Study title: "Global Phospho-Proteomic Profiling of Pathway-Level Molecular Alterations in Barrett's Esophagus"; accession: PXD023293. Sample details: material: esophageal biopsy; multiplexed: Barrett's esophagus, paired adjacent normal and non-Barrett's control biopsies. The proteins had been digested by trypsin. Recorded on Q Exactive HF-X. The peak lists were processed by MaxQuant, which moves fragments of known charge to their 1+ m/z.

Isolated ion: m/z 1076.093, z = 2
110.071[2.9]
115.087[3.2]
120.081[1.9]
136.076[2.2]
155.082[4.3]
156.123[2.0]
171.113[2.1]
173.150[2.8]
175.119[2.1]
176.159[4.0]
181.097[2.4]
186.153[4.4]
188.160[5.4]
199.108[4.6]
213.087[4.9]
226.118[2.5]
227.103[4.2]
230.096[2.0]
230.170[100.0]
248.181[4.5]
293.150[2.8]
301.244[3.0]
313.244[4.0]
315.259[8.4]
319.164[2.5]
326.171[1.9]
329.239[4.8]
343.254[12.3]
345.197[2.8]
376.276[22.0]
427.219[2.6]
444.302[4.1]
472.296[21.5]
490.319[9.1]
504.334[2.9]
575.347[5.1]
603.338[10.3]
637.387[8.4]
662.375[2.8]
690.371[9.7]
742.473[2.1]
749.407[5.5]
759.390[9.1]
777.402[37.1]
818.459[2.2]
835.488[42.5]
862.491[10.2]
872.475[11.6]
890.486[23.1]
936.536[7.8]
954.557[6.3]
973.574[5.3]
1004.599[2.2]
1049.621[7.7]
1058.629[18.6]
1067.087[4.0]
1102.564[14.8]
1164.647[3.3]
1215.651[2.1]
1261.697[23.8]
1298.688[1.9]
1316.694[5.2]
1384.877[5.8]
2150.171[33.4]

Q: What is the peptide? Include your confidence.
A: (tmt)-LEMSSLPDLTPTFNK(tmt) (prob. 99%)

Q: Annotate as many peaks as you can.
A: 120.081 = immonium F; 171.113 = internal-TP-28; 181.097 = internal-TP-18; 199.108 = internal-TP; 213.087 = internal-PD; 230.170 = cleaved tag; 315.259 = a_1; 326.171 = internal-LPD; 343.254 = b_1; 376.276 = y_1; 427.219 = internal-PDLT; 444.302 = a_2; 472.296 = b_2; 490.319 = y_2; 575.347 = a_3; 603.338 = b_3; 637.387 = y_3; 662.375 = a_4; 690.371 = b_4; 749.407 = a_5; 759.390 = b_5-18; 777.402 = b_5; 818.459 = y_5-17; 835.488 = y_5; 862.491 = a_6; 872.475 = b_6-18; 890.486 = b_6; 936.536 = y_6; 1049.621 = y_7; 1067.087 = precursor-18(2+); 1102.564 = b_8; 1164.647 = y_8; 1215.651 = b_9; 1261.697 = y_9; 1298.688 = b_10-18; 1316.694 = b_10

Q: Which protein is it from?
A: Laminin subunit beta-3 (LAMB3, Q13751), residues 772 to 786.

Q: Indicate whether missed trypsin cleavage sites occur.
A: Zero missed sites.

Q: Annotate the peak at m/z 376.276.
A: The peak at m/z 376.276 is assigned to y_1, which represents the last residue (K), charge 1+.